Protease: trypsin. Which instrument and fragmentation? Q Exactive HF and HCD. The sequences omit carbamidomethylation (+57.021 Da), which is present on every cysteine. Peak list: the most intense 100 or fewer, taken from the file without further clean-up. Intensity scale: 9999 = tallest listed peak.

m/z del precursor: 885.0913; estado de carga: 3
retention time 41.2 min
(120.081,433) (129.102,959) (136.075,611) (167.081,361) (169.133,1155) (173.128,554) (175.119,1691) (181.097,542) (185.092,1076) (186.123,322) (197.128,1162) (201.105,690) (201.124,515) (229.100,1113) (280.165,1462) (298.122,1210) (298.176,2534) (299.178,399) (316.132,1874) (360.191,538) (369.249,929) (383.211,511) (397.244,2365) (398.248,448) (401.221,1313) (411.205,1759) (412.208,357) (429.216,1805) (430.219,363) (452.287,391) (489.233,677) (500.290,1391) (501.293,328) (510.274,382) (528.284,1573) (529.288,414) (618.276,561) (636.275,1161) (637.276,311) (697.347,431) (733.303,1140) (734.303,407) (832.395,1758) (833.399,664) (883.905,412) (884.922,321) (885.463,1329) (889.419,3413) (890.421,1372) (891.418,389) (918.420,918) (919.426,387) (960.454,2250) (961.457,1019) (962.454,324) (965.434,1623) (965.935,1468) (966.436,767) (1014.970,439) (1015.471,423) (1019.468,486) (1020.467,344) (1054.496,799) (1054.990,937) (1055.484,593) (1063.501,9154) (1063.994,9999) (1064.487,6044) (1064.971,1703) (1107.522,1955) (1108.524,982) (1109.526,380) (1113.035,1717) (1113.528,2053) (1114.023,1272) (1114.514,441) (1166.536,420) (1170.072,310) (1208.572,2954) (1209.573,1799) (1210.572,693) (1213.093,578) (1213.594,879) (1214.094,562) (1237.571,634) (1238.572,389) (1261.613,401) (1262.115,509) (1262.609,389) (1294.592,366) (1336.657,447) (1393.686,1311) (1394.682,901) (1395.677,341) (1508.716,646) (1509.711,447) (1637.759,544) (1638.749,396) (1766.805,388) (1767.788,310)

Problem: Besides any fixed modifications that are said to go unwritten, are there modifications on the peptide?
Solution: Negative.

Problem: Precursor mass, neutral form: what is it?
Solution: Multiplying (m/z − 1.00728) by 3 gives a neutral mass of 2652.252 Da.

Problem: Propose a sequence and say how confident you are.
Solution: MPSIVPVYEEDGKTFAGPVGSMADR (99%)

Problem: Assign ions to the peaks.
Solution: y1 (175.119), y3^2 (181.097), y6 (636.275), y8 (832.395), y9 (889.419), y10 (960.454), y11 (1107.522), y12 (1208.572), y13 (1336.657), y14 (1393.686), y14^2 (697.347), y15 (1508.716), y16 (1637.759), y17 (1766.805), y18^2 (965.434), y19^2 (1014.970), y20^2 (1063.501), y21^2 (1113.035), y23^2 (1213.093), y24^2 (1261.613), b2 (229.100), b3 (316.132), b4 (429.216), b5 (528.284), y20-H2O^2 (1054.496), b3-H2O (298.122), b4-H2O (411.205), b5-H2O (510.274), a2 (201.105), a4 (401.221), a5 (500.290), int. PS-H2O (167.081), int. VP-CO (169.133), int. SI-CO (173.128), int. PS (185.092), int. GK (186.123), int. VP (197.128), int. SI (201.124), int. PSI-H2O (280.165), int. PSI (298.176), int. PVY (360.191), int. PSIV (397.244), int. PVYE (489.233), int. PVYEE (618.276), int. PVYEED (733.303), immonium F (120.081), immonium Y (136.075), int. PSI iso1 (299.178), int. PSIV iso1 (398.248), b4-H2O iso1 (412.208), b4 iso1 (430.219), a5 iso1 (501.293), b5 iso1 (529.288), y6 iso1 (637.276), int. PVYEED iso1 (734.303), y8 iso1 (833.399), y9 iso1 (890.421), y9 iso2 (891.418), y10 iso1 (961.457), y10 iso2 (962.454), y18^2 iso1 (965.935), y18^2 iso2 (966.436), y19^2 iso1 (1015.471), y20-H2O^2 iso1 (1054.990), y20-H2O^2 iso2 (1055.484), y20^2 iso1 (1063.994), y20^2 iso2 (1064.487), y11 iso1 (1108.524), y11 iso2 (1109.526), y21^2 iso1 (1113.528), y21^2 iso2 (1114.023), y12 iso1 (1209.573), y12 iso2 (1210.572), y23^2 iso1 (1213.594), y23^2 iso2 (1214.094), y24^2 iso1 (1262.115), y24^2 iso2 (1262.609), y14 iso1 (1394.682), y14 iso2 (1395.677), y15 iso1 (1509.711), y16 iso1 (1638.749)

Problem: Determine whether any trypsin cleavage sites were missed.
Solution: Missed cleavages: 1; C-terminal to K13.

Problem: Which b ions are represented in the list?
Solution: b2, b3, b4 and b5.

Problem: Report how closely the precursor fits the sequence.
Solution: The computed m/z is 885.0927; the error is therefore -1.6 ppm.